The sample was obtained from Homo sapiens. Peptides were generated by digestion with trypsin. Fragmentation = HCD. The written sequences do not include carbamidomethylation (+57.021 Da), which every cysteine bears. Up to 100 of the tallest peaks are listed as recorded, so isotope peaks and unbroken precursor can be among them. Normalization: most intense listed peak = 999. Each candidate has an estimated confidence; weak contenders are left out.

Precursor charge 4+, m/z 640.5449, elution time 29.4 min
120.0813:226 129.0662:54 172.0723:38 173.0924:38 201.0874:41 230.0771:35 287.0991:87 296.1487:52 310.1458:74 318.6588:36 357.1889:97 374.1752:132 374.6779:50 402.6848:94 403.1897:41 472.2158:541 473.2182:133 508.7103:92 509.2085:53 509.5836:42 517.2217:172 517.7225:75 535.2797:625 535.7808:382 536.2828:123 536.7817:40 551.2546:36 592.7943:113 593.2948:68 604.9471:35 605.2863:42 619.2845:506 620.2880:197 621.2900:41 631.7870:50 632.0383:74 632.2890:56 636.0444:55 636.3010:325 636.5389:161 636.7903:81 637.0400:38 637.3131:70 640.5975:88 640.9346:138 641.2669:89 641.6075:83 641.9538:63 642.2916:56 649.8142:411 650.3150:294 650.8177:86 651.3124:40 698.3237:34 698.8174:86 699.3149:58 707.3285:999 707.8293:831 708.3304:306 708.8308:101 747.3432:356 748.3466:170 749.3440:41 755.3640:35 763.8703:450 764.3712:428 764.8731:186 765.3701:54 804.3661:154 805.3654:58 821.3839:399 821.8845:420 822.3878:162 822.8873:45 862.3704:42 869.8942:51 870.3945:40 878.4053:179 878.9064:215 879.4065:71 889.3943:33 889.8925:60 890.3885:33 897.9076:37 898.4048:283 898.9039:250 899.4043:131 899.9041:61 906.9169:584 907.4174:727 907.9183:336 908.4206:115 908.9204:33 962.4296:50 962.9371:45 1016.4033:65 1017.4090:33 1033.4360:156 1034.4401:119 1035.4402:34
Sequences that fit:
#1 RAEDFQGNDLDNDPNRGNQVER [very strong]
Mods: none; Calculated monoisotopic mass: 2558.1494 Da; Error: +0.4 ppm; Organism: Homo sapiens; Measured neutral mass: 2558.150 Da; Order not fixed by the main ion series: R1-E3, P14-R22
Assignments: 120.08 = Imm-F; 172.07 = int. GN; 173.09 = int. AE-CO; 201.09 = int. AE; 230.08 = int. ND; 287.10 = int. GND; 310.15 = b5^2+; 357.19 = b3; 374.18 = b6^2+; 374.68 = b6^2+ isotope; 402.68 = b7^2+; 403.19 = b7^2+ isotope; 472.22 = b4; 473.22 = b4 isotope; 508.71 = b9-NH3^2+; 509.21 = b9-NH3^2+ isotope; 509.58 = y13^3+; 517.22 = b9^2+; 517.72 = b9^2+ isotope; 535.28 = y9^2+; 535.78 = y9^2+ isotope; 536.28 = y9^2+ 2nd isotope; 536.78 = y9^2+ 3rd isotope; 592.79 = y10^2+; 593.29 = y10^2+ isotope; 604.95 = y16^3+; 605.29 = y16^3+ isotope; 619.28 = b5; 620.29 = b5 isotope; 621.29 = b5 2nd isotope; 636.04 = parent-H2O^4+; 649.81 = y11^2+; 650.32 = y11^2+ isotope; 650.82 = y11^2+ 2nd isotope; 698.32 = y12-H2O^2+; 698.82 = y12-NH3^2+; 699.31 = y12-NH3^2+ isotope; 707.33 = y12^2+; 707.83 = y12^2+ isotope; 708.33 = y12^2+ 2nd isotope; 708.83 = y12^2+ 3rd isotope; 747.34 = b6; 748.35 = b6 isotope; 749.34 = b6 2nd isotope; 755.36 = y13-NH3^2+; 763.87 = y13^2+; 764.37 = y13^2+ isotope; 764.87 = y13^2+ 2nd isotope; 765.37 = y13^2+ 3rd isotope; 804.37 = b7; 805.37 = b7 isotope; 821.38 = y14^2+; 821.88 = y14^2+ isotope; 822.39 = y14^2+ 2nd isotope; 822.89 = y14^2+ 3rd isotope; 869.89 = y15-NH3^2+; 870.39 = y15-NH3^2+ isotope; 878.41 = y15^2+; 878.91 = y15^2+ isotope; 879.41 = y15^2+ 2nd isotope; 897.91 = y16-H2O^2+; 898.40 = y16-NH3^2+; 898.90 = y16-NH3^2+ isotope; 899.40 = y16-NH3^2+ 2nd isotope; 899.90 = y16-NH3^2+ 3rd isotope; 906.92 = y16^2+; 907.42 = y16^2+ isotope; 907.92 = y16^2+ 2nd isotope; 908.42 = y16^2+ 3rd isotope; 962.43 = y17-NH3^2+; 962.94 = y17-NH3^2+ isotope; 1016.40 = b9-NH3; 1017.41 = b9-NH3 isotope; 1033.44 = b9; 1034.44 = b9 isotope; 1035.44 = b9 2nd isotope